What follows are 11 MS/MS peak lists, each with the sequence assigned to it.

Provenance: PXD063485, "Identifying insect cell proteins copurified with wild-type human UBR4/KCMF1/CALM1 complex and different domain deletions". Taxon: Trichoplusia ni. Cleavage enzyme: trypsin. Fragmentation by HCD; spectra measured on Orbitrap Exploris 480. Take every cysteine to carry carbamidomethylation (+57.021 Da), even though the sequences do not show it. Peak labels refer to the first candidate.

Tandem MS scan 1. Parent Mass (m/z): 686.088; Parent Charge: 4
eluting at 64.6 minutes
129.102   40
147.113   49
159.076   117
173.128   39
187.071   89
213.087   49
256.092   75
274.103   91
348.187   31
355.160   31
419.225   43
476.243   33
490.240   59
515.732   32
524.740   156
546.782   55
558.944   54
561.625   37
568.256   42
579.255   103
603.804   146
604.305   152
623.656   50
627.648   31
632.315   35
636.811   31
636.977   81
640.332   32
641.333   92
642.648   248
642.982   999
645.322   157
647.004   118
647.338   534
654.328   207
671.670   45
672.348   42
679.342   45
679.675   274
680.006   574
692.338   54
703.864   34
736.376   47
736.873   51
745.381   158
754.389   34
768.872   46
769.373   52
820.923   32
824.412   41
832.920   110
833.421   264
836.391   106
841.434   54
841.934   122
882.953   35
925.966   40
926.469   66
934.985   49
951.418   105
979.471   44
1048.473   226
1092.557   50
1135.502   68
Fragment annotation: 1048.473: y11, 654.328: b12(2+), 745.381: b14-H2O(2+), 645.322: b12-H2O(2+), 524.740: y11(2+), 604.305: b11(2+) 13C, 603.804: b11(2+), 836.391: y9, 951.418: y10, 579.255: y6, 1135.502: y12, 490.240: b9(2+), 546.782: b10(2+), 692.338: y7, 1092.557: b10, 147.113: y1, 979.471: b9, 419.225: y5, 568.256: y12(2+), 129.102: y1-H2O, 754.389: b14(2+), 703.864: b13(2+), 515.732: y11-H2O(2+), 348.187: y4
Assignment: INHLGHSGYLNTVTVSPDGSLCASGGK, 99%

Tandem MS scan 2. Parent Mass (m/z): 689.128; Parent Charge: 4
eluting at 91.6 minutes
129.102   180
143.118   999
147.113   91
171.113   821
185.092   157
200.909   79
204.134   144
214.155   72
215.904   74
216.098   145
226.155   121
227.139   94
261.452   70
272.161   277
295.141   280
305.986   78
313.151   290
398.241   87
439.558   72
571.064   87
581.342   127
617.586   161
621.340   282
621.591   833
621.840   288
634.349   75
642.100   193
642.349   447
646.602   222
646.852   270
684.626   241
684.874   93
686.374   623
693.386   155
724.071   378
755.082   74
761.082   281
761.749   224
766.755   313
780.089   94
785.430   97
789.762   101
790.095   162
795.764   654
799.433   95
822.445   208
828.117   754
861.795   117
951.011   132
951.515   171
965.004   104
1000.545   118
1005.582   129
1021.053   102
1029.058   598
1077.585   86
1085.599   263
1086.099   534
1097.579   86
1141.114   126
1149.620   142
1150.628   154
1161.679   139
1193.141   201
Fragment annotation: 143.118: a2, 171.113: b2, 828.117: y23(3+), 795.764: y22(3+), 686.374: y19(3+), 1029.058: y19(2+), 1086.099: y20(2+) 13C, 724.071: y20(3+), 766.755: y21(3+), 313.151: int PSQ, 621.340: y23(4+), 295.141: int PSQ-H2O, 272.161: b3, 646.852: y24(4+) 13C, 1085.599: y20(2+), 684.626: prec-H2O(4+), 646.602: y24(4+), 1193.141: y22(2+), 129.102: y1-H2O, 951.515: y17(2+) 13C, 185.092: int PS, 693.386: y13(2+), 216.098: int SQ, 204.134: y2, 1149.620: y21(2+), 1161.679: y11, 951.011: y17(2+), 1005.582: y9, 581.342: y11(2+), 1141.114: y21-NH3(2+), 1000.545: y18(2+), 861.795: y24(3+), 684.874: b13(2+), 147.113: y1, 398.241: int QIGV, 634.349: y17(3+)
Assignment: GLTPSQIGVMLRDSHGVAQVRFVTGK, 99%

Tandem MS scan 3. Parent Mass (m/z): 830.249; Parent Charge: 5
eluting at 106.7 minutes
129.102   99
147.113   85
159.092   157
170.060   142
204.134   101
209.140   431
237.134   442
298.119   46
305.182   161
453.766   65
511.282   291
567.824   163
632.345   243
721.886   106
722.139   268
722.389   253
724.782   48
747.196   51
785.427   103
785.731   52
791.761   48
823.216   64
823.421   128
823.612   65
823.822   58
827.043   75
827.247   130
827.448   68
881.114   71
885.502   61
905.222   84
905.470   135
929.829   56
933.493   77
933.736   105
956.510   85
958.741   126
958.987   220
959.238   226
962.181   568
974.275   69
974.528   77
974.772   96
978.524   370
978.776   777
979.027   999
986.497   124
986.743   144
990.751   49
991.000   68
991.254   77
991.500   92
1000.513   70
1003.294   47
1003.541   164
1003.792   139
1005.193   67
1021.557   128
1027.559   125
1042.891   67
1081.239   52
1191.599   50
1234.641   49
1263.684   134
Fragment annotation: 962.181: y25(3+), 237.134: b2, 209.140: a2, 511.282: b9(2+), 722.389: b13-H2O(2+), 632.345: b11(2+), 1003.541: b9-H2O, 567.824: b10(2+), 305.182: y3, 1263.684: b11, 1021.557: b9, 204.134: y2, 129.102: y1-H2O, 147.113: y1, 1042.891: y27(3+), 1005.193: y26(3+), 453.766: b8(2+), 885.502: y8, 929.829: y24(3+), 1081.239: y28(3+), 791.761: y20(3+)
Assignment: HVPRAVFVDLEPTVVDEVRTGTYRQLFHPEQLITGK, 90%

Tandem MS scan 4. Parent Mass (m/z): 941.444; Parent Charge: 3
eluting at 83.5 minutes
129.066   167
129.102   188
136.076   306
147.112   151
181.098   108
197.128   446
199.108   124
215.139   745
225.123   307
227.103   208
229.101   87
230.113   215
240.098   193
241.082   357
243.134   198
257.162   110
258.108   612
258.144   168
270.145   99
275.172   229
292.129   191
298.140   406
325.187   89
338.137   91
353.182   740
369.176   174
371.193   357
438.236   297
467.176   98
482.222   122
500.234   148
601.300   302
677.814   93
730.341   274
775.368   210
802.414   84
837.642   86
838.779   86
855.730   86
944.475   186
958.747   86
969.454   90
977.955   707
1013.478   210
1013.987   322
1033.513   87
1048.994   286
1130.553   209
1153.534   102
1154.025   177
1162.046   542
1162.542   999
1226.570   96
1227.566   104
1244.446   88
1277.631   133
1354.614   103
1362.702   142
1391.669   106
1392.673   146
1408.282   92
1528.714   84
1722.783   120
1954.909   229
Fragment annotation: 1162.542: b11-H2O, 215.139: a2, 353.182: b3-H2O, 977.955: y15(2+), 258.108: int QE, 1162.046: y19(2+), 298.140: int PEA, 371.193: b3, 1013.987: y16(2+) 13C, 225.123: b2-H2O, 136.076: immonium Y, 601.300: y4, 438.236: y3, 1048.994: y17(2+), 730.341: y5, 1954.909: y15, 275.172: y2, 230.113: int QE-CO, 1013.478: y16(2+), 1130.553: y8, 227.103: int EP, 243.134: b2, 240.098: int QE-H2O, 292.129: int YQ, 129.102: y1-H2O, 944.475: y7, 369.176: int PEAA, 258.144: y2-NH3, 147.112: y1, 500.234: b4, 1392.673: y10 13C, 1277.631: y9, 199.108: int EP-CO, 482.222: b4-H2O, 257.162: y2-H2O, 1391.669: y10, 1153.534: y19-NH3(2+), 1226.570: y20(2+), 969.454: y15-NH3(2+), 1528.714: y11
Assignment: EIQEPEAAPQSNHNFWTIEYYQK, 99%

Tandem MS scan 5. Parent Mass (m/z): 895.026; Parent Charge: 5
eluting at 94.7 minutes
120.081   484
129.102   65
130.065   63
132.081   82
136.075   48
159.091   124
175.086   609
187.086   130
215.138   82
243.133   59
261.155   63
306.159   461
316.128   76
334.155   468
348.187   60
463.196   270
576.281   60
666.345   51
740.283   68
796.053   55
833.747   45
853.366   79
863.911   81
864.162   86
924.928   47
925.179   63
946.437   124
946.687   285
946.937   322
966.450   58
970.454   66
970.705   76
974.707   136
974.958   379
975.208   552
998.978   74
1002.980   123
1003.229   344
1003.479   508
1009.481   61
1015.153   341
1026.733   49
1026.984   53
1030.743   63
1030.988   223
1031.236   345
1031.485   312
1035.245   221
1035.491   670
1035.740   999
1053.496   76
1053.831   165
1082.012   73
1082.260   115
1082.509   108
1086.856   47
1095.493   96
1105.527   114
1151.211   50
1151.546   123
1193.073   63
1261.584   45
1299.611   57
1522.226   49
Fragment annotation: 120.081: immonium F, 334.155: b2, 306.159: a2, 1015.153: y27(3+), 463.196: b3, 1053.831: y28(3+) 13C, 159.091: immonium W, 1151.546: y31(3+) 13C, 1105.527: y30(3+), 1053.496: y28(3+), 129.102: y1-H2O, 261.155: y3, 1193.073: y21(2+), 576.281: b4, 348.187: y4, 666.345: y17(3+), 1151.211: y31(3+), 1522.226: y27(2+), 136.075: immonium Y, 1261.584: y34(3+)
Assignment: FWEIISDEHGVDPNGNYIGESDLQRERINVYYNEASGGK, 90%

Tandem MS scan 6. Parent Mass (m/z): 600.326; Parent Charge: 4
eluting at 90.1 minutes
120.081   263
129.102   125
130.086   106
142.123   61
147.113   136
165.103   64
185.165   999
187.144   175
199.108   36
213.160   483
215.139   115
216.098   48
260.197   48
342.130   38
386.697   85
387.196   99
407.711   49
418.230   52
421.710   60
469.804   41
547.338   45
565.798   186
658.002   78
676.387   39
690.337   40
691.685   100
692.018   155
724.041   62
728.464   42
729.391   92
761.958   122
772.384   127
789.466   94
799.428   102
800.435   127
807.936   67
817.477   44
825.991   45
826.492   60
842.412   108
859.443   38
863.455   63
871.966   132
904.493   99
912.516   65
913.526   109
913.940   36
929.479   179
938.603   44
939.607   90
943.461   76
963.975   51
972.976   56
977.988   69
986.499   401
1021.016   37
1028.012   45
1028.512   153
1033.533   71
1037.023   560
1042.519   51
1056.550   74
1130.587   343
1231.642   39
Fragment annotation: 185.165: a2, 1037.023: y17(2+), 213.160: b2, 986.499: y16(2+), 1130.587: y9, 565.798: y9(2+), 929.479: y15(2+), 187.144: int IT-CO, 692.018: y17(3+) 13C, 1028.512: y17-NH3(2+), 147.113: y1, 871.966: y14(2+), 129.102: y1-H2O, 215.139: int IT, 130.086: y1-NH3, 799.428: y13-NH3(2+), 691.685: y17(3+), 904.493: y7, 789.466: y6, 658.002: y16(3+), 1033.533: y8, 977.988: y16-NH3(2+), 807.936: y13(2+), 863.455: y14-NH3(2+), 216.098: int TN, 260.197: y2, 547.338: y4, 1028.012: y17-H2O(2+), 1231.642: y10, 676.387: y5, 342.130: int PED, 199.108: int TP
Assignment: IVITNDQNRLTPEDIERMIK, 99%

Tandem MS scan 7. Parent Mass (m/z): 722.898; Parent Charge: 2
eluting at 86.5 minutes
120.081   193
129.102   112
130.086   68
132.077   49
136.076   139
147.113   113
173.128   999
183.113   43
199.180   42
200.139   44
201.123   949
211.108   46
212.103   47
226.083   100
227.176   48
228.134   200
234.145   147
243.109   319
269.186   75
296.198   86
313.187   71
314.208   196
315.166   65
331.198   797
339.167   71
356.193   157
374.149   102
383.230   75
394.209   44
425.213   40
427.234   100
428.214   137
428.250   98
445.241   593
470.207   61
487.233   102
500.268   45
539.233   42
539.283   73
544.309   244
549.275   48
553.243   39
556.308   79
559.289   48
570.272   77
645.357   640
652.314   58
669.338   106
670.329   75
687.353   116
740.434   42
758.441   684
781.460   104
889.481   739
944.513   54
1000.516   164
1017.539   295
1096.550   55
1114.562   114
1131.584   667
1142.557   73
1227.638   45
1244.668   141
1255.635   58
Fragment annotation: 173.128: a2, 201.123: b2, 331.198: y3, 889.481: y8, 758.441: y7, 1131.584: y10, 645.357: y6, 445.241: y4, 243.109: int NQ, 1017.539: y9, 544.309: y5, 228.134: int IN, 314.208: b3, 1000.516: y9-NH3, 356.193: int INQ, 234.145: y2, 1244.668: y11, 428.214: y4-NH3, 687.353: b6, 1114.562: y10-NH3, 147.113: y1, 129.102: y1-H2O, 669.338: b6-H2O, 487.233: int INQM, 374.149: int NQM, 427.234: y4-H2O, 428.250: b4, 296.198: b3-H2O, 556.308: b5, 670.329: b6-NH3, 539.283: b5-NH3, 313.187: y3-H2O, 130.086: y1-NH3, 315.166: int TVN, 227.176: int LI, 212.103: int NP, 1227.638: y11-NH3, 500.268: y9-H2O(2+), 200.139: int IN-CO, 183.113: b2-H2O, 740.434: y7-H2O, 199.180: int LI-CO
Assignment: SLINQMLTVNPSK, 99%

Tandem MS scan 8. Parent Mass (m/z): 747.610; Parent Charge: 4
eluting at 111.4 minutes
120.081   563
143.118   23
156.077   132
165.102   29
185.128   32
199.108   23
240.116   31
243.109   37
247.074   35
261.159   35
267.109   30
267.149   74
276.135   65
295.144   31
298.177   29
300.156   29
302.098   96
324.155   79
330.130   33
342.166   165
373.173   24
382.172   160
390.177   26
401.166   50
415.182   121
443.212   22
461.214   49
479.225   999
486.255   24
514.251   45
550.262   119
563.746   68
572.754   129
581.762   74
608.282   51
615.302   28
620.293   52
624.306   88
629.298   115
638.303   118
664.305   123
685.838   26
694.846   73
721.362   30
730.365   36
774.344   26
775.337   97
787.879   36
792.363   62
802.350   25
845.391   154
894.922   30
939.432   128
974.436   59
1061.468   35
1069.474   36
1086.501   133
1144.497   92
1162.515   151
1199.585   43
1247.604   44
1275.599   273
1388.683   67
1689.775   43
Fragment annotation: 479.225: y4, 120.081: immonium F, 1275.599: b12, 382.172: y3, 845.391: b16(2+), 1162.515: b11, 1086.501: y9, 156.077: y1, 572.754: b11-H2O(2+), 939.432: y8, 664.305: y6, 415.182: int IADD, 550.262: y5, 638.303: b12(2+), 629.298: b12-H2O(2+), 775.337: y7-NH3, 302.098: int ADD, 1144.497: b11-H2O, 324.155: int PPE, 267.149: int FF-CO, 581.762: b11(2+), 694.846: b13(2+), 1388.683: b13, 276.135: int FQ, 792.363: y7, 974.436: b9, 401.166: int ADDV, 461.214: y4-H2O, 1247.604: a12, 1689.775: b16, 1199.585: y10, 243.109: int QN, 730.365: b14(2+), 1069.474: y9-NH3, 787.879: b15(2+), 1061.468: b10, 247.074: b2, 261.159: int IF, 330.130: int DDV, 185.128: int IA, 240.116: y4(2+), 295.144: int FF, 894.922: b17(2+), 267.109: y2-H2O, 721.362: b14-H2O(2+), 300.156: int IAD, 685.838: b13-H2O(2+), 390.177: int FQN, 802.350: b7, 443.212: int DDVI
Assignment: MDDGQVRTASTIIADDVIFFQNAPPEH, 99%

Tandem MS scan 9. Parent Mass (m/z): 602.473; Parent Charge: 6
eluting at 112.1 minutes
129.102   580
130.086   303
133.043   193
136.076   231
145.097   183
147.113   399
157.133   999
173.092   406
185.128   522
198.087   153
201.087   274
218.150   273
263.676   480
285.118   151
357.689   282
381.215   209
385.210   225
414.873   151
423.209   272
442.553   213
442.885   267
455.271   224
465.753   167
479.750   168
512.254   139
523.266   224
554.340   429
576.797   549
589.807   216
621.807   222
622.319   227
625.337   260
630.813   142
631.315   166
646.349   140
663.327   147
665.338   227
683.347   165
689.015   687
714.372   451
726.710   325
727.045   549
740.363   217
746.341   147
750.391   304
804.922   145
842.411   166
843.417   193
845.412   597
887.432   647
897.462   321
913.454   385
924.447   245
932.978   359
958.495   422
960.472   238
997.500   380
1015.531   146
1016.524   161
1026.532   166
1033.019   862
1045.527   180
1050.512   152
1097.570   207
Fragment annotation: 157.133: int AI-CO, 1033.019: y17(2+), 689.015: y17(3+), 887.432: y7, 845.412: b7, 129.102: y1-H2O, 727.045: y18(3+) 13C, 576.797: y9(2+), 185.128: int AI, 714.372: b6, 554.340: b5, 958.495: b8, 173.092: int TA, 147.113: y1, 997.500: y16(2+), 932.978: y15(2+), 726.710: y18(3+), 897.462: y14(2+), 750.391: y19(3+), 130.086: y1-NH3, 357.689: b6(2+), 201.087: int AE, 218.150: y2, 423.209: b7(2+), 625.337: y5, 136.076: immonium Y, 622.319: y15(3+), 665.338: y16(3+), 385.210: int AIAE, 455.271: b4, 523.266: b9(2+), 621.807: b11-H2O(2+), 740.363: y6, 381.215: y3, 133.043: immonium C(cam), 145.097: int TA-CO, 1045.527: b9, 479.750: b8(2+), 631.315: b11(2+) 13C, 1015.531: y8, 630.813: b11(2+), 512.254: y4
Assignment: VQRAVCMLSNTTAIAEAWARLDHKFDLMYAK, 99%

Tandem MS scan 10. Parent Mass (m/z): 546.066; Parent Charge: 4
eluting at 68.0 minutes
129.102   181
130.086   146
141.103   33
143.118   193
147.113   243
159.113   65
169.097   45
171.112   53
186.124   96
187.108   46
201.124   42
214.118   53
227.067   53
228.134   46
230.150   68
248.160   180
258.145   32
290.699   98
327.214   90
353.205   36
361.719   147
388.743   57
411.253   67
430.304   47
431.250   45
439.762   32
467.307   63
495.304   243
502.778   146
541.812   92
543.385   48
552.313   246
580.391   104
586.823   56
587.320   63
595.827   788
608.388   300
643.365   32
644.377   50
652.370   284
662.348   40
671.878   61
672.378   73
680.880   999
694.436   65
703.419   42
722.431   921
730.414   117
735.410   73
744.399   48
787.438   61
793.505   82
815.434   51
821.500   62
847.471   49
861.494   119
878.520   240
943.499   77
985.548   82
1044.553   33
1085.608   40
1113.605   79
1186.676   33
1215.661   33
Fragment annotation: 680.880: y14(2+), 722.431: b7, 595.827: y12(2+), 608.388: b6, 652.370: y13(2+), 552.313: y11(2+), 147.113: y1, 495.304: b5, 878.520: b9, 143.118: a2, 129.102: y1-H2O, 248.160: y2, 361.719: b7(2+), 502.778: y10(2+), 130.086: y1-NH3, 861.494: b9-NH3, 730.414: y15(2+), 580.391: a6, 186.124: int NV-CO, 541.812: prec-NH3(4+), 327.214: b3, 793.505: a8, 672.378: y14-H2O(2+) 13C, 230.150: y2-H2O, 411.253: b8(2+), 694.436: a7, 159.113: int SV-CO, 467.307: a5, 587.320: y6-H2O, 821.500: b8, 787.438: y16(2+), 671.878: y14-H2O(2+), 586.823: y12-H2O(2+), 171.112: b2, 214.118: int NV, 187.108: int SV, 228.134: int IN, 169.097: int PA, 431.250: b9-NH3(2+), 201.124: int LS, 1085.608: y11-H2O, 662.348: y7, 353.205: b7-NH3(2+), 141.103: int PA-CO, 258.145: int GLS, 643.365: y13-H2O(2+), 439.762: b9(2+)
Assignment: GIRPAINVGLSVSRVGSAAQTK, 99%

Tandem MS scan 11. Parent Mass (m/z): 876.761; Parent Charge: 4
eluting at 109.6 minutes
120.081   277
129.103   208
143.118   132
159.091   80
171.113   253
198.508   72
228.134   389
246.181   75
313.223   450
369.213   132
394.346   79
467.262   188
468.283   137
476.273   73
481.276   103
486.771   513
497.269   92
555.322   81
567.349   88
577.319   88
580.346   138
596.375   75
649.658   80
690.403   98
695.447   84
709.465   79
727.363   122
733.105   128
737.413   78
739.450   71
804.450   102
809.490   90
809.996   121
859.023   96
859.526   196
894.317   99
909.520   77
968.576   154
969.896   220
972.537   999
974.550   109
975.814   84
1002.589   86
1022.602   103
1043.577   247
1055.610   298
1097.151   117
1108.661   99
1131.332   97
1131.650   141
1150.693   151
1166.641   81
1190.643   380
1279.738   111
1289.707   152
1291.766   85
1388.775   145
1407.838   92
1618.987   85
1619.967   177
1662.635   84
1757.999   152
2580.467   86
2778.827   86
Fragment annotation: 972.537: y9, 486.771: y9(2+), 228.134: b3, 1190.643: y11, 120.081: immonium F, 171.113: b2, 1043.577: y10, 129.103: y1-H2O, 1619.967: b17, 1289.707: y12, 1388.775: y13, 580.346: b7-H2O, 468.283: int PGTIV, 369.213: int PGTI, 143.118: a2, 481.276: b6-H2O, 804.450: y7, 690.403: y6, 497.269: int PANIT, 567.349: int PGTIVV, 577.319: y5, 1002.589: y29(3+), 246.181: y2, 476.273: y4
Assignment: IGGIGTVPVGRVETGILKPGTIVVFAPANITTEVK, 90%